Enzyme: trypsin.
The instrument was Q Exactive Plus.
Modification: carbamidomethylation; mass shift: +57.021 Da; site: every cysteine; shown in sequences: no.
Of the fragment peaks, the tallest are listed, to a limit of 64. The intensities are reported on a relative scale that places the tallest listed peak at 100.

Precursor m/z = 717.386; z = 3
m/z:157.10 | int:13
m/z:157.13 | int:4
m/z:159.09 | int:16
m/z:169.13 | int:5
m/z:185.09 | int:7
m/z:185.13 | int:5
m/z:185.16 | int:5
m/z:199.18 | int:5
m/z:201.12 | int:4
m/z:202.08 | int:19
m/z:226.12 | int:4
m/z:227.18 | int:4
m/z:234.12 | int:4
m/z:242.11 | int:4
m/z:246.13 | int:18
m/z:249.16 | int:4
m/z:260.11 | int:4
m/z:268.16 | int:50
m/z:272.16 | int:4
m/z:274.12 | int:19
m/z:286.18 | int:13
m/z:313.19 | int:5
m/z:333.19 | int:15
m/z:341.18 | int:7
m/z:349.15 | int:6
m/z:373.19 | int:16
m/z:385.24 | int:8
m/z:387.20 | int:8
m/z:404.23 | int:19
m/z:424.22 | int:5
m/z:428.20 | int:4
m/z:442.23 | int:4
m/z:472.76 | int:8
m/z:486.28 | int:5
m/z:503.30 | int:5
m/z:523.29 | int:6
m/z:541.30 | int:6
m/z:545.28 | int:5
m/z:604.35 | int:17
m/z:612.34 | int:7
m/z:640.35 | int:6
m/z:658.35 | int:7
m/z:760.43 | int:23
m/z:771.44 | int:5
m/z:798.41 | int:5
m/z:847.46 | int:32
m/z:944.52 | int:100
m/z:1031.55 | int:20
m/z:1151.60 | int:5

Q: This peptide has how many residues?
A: The peptide has 20 residues.

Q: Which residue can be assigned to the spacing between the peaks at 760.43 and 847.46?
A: Gap 87.03: serine (S), residue mass 87.03.

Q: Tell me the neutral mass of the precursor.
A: The neutral mass is 2149.136 Da, from (m/z − 1.00728) × 3.

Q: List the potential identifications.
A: ATLVCLISNFSPSGVTVAWK
Confidence in the match: 0.90

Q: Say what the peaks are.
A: {"y2": 333.19, "y3": 404.23, "y4": 503.30, "y5": 604.35, "y7": 760.43, "y8": 847.46, "y9": 944.52, "y9++": 472.76, "y10": 1031.55, "b3": 286.18, "b4": 385.24, "b5": 545.28, "b6": 658.35, "b7": 771.44, "y3-NH3": 387.20, "y4-NH3": 486.28, "b3-H2O": 268.16, "b6-H2O": 640.35, "internal-GV": 157.10, "internal-SP": 185.09, "internal-LI-CO": 199.18, "internal-IS": 201.12, "internal-SN": 202.08, "internal-LI": 227.18, "internal-PSG": 242.11, "internal-CL-CO": 246.13, "internal-VC": 260.11, "internal-TVA": 272.16, "internal-CL": 274.12, "internal-PSGV": 341.18, "internal-SNF": 349.15, "internal-LVC": 373.19, "internal-PSGVT": 442.23, "internal-PSGVTV": 541.30, "imm(W)": 159.09}

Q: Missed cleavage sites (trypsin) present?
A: The peptide contains none.

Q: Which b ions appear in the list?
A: b3, b4, b5, b6 and b7.

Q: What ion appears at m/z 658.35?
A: m/z: 658.35 | Ion: b6 | Description: the first 6 residues (ATLVCL), charge 1+